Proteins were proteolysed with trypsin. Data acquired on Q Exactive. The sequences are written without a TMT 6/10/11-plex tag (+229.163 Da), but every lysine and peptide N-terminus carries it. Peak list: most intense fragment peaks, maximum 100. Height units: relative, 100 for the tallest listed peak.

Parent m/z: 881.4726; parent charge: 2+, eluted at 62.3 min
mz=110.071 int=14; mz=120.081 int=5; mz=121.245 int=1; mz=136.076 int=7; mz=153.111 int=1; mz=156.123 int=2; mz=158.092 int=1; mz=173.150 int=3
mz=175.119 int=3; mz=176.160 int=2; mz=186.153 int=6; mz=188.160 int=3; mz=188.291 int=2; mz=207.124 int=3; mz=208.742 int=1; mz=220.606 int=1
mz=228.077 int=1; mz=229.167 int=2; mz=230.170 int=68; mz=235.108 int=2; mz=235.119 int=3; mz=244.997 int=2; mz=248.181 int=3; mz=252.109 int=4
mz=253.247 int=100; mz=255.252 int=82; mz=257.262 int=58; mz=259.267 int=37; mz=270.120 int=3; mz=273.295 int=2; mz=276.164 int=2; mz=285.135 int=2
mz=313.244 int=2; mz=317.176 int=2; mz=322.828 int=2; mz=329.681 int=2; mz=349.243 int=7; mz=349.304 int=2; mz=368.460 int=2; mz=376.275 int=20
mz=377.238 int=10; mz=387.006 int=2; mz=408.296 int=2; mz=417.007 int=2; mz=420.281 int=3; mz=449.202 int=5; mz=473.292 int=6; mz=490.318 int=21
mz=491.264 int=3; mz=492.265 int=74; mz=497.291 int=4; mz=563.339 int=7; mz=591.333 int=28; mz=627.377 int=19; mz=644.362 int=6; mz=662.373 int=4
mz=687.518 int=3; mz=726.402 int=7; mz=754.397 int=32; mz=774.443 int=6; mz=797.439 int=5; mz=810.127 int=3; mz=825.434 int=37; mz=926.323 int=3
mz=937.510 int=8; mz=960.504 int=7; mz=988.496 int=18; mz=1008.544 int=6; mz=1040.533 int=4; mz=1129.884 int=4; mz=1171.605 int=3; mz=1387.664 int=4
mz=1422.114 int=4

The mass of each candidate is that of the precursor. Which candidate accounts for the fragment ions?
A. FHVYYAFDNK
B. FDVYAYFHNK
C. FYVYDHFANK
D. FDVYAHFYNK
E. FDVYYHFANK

The answer is FDVYAYFHNK, option B.

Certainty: almost certain, 99%
Peak labels: {"imm(H)": 110.071, "imm(F)": 120.081, "imm(Y)": 136.076, "tag ion": 230.170, "int(YA)": 235.108, "int(HN)": 252.109, "int(FH)": 285.135, "a1": 349.243, "y1": 376.275, "b1": 377.238, "int(DVYA)": 449.202, "y2-NH3": 473.292, "y2": 490.318, "b2": 492.265, "a3": 563.339, "b3": 591.333, "y3": 627.377, "a4": 726.402, "b4": 754.397, "y4": 774.443, "a5": 797.439, "b5": 825.434, "y5": 937.510, "a6": 960.504, "b6": 988.496, "y6": 1008.544, "y7": 1171.605}